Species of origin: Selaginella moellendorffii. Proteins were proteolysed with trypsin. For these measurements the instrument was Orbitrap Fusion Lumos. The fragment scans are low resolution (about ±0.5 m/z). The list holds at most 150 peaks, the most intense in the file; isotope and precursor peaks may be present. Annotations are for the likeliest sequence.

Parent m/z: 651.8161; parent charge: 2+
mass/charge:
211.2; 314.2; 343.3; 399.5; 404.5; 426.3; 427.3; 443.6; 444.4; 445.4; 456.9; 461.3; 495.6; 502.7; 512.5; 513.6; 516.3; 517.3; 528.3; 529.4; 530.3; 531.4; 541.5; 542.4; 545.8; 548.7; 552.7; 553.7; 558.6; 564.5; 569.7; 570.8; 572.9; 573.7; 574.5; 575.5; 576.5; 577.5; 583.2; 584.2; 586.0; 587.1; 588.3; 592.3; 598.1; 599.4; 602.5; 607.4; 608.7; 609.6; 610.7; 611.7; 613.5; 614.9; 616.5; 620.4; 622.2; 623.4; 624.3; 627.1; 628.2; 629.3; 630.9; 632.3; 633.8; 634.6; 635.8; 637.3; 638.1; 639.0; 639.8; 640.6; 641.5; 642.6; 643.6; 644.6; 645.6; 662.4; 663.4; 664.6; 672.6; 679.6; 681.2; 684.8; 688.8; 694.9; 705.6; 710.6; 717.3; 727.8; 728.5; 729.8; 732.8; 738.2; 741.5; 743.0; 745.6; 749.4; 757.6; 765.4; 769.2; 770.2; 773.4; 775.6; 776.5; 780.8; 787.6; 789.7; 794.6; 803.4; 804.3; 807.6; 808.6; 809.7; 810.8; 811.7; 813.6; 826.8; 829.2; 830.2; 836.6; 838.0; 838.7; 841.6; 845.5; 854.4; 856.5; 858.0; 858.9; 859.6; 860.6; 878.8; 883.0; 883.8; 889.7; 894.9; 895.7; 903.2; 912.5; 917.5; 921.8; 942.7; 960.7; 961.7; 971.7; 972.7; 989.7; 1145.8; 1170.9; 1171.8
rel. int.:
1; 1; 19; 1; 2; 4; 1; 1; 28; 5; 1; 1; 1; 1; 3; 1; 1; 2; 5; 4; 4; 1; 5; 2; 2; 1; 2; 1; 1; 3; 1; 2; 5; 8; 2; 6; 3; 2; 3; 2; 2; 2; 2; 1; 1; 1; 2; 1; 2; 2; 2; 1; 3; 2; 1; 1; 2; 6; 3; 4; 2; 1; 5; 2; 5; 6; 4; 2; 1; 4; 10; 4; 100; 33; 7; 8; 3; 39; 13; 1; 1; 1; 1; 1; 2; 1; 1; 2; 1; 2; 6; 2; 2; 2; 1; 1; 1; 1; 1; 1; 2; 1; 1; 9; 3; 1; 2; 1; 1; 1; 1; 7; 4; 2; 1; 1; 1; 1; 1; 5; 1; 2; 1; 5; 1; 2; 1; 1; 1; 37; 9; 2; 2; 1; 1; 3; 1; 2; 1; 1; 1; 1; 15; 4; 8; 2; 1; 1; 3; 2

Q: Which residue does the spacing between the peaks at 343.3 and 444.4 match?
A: Difference 101.1, in line with threonine (T) (residue mass 101.0).

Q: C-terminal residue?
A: Residue: asparagine (N).

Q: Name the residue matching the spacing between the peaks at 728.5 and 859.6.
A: The observed gap, 131.1, agrees with the residue mass of methionine (M), 131.0.

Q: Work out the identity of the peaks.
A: 343.3 = y3, 444.4 = y4, 575.5 = y5, 662.4 = y6, 775.6 = y7, 971.7 = y9, 528.3 = b5, 641.5 = b6, 728.5 = b7, 859.6 = b8, 960.7 = b9, 426.3 = y4-H2O, 623.4 = b6-H2O, 841.6 = b8-H2O, 613.5 = a6, 445.4 = y4 M+1, 624.3 = b6-H2O M+1, 642.6 = b6 M+1, 663.4 = y6 M+1, 776.5 = y7 M+1, 860.6 = b8 M+1, 961.7 = b9 M+1, 972.7 = y9 M+1

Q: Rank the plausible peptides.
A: DSEPVLSMTPLN (firm)

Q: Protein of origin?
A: Photosystem II CP43 reaction center protein (psbC, C7B2K3), residues 462 to 473.

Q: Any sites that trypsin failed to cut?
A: Missed cleavages: none.

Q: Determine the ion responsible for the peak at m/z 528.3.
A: The peak at m/z 528.3 is b5: the first 5 residues (DSEPV), charge 1+.